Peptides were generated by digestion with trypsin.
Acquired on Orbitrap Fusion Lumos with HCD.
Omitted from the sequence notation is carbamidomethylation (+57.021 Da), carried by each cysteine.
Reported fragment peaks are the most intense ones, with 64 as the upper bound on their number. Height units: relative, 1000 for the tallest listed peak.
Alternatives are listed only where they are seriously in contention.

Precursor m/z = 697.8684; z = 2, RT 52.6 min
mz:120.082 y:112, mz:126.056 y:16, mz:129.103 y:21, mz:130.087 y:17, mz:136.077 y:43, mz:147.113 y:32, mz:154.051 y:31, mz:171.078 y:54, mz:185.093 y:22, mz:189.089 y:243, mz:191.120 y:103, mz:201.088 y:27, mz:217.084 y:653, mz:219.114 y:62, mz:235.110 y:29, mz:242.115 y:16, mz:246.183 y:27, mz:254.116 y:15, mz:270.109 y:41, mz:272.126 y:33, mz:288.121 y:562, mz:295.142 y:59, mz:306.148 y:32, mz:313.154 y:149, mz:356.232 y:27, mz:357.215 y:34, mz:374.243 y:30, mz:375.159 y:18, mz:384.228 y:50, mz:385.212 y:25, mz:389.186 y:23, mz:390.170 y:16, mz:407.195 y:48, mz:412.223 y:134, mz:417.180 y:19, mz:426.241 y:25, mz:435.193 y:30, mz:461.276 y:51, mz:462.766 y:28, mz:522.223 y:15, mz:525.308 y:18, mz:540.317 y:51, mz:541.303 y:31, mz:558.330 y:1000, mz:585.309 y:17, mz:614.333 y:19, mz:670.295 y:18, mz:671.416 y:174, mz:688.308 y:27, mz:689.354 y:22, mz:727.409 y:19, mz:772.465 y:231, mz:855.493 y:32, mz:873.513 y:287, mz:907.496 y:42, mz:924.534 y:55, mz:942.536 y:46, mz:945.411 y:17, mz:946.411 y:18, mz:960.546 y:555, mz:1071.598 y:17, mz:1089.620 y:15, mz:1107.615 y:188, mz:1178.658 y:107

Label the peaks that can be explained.
147.113 [y1], 246.183 [y2], 374.243 [y3], 461.276 [y4], 558.330 [y5], 671.416 [y6], 772.465 [y7], 873.513 [y8], 960.546 [y9], 1107.615 [y10], 1178.658 [y11], 217.084 [b2], 288.121 [b3], 435.193 [b4], 522.223 [b5], 129.103 [y1-H2O], 130.087 [y1-NH3], 356.232 [y3-H2O], 357.215 [y3-NH3], 540.317 [y5-H2O], 541.303 [y5-NH3], 942.536 [y9-H2O], 270.109 [b3-H2O], 417.180 [b4-H2O], 189.089 [a2], 407.195 [a4], 689.354 [precursor-NH3++], 185.093 [internal PS], 191.120 [internal AF-CO], 201.088 [internal EA], 219.114 [internal AF], 235.110 [internal FS], 295.142 [internal PSQ-H2O], 306.148 [internal AFS], 313.154 [internal PSQ], 412.223 [internal PSQV], 426.241 [internal LPSQ], 120.082 [imm. F]

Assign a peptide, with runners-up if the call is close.
SEAFSTTLPSQVK - firm

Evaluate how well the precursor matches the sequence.
The calculated m/z is 697.8617, so the error is +9.6 ppm.